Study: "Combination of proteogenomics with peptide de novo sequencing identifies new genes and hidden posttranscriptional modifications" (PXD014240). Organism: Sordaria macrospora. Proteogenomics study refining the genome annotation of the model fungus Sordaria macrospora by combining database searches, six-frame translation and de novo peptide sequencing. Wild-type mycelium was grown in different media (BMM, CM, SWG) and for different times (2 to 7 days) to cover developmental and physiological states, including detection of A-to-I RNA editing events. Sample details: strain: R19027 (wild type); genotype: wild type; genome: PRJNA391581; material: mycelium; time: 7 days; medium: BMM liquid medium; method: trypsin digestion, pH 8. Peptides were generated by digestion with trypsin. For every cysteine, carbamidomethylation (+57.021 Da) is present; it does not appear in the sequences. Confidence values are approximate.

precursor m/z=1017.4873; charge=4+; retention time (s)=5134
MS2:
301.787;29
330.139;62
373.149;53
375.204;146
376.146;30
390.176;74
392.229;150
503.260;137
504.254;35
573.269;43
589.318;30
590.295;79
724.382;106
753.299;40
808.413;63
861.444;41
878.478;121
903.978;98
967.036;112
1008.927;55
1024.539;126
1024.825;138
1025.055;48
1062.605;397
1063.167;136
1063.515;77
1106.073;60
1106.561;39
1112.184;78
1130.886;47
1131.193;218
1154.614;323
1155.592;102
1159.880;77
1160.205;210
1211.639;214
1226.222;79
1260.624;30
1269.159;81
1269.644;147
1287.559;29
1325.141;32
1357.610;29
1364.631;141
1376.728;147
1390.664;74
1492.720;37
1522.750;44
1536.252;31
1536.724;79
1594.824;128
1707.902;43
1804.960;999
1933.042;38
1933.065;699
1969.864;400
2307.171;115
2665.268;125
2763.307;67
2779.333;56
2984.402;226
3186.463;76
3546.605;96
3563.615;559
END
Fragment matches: 878.478 (y7); 1062.605 (y9); 589.318 (y10 2+); 1376.728 (y12); 724.382 (y13 2+); 1594.824 (y14); 1707.902 (y15); 1804.960 (y16); 1933.065 (y17); 967.036 (y17 2+); 1024.539 (y18 2+); 1106.073 (y19 2+); 1154.614 (y20 2+); 1211.639 (y21 2+); 1269.159 (y22 2+); 1390.664 (y24 2+); 2984.402 (y26); 1492.720 (y26 2+); 1536.252 (y27 2+); 3186.463 (y28); 1130.886 (y30 3+); 1159.880 (y31 3+); 375.204 (b3); 503.260 (b4); 590.295 (b5); 1287.559 (b12); 861.444 (y7-NH3); 1260.624 (y22-NH3 2+); 1325.141 (y23-NH3 2+); 2763.307 (y24-NH3); 3546.605 (y32-H2O); 573.269 (b5-NH3); 330.139 (int. NQS); 376.146 (int. PYD); 390.176 (int. FNQ); 1160.205 (y31 3+ 13C)
Peptide: LFNQSSGFDSGFNEDNPYDKPLFAAQDAISSIYRPR [very strong, 99%]
Modifications: none | Elemental formula: C182H264N48O59 | Source protein: Pre-mRNA-processing protein 45 (SMACR_02645, A0A8S9A020) | Location: 435-470 | Observed mass: 4065.920 Da | Order not shown by the fragments: L1-N3, G7-F8, G11-F12, N13-E14, A25-Q26, A28-I29, S30-R36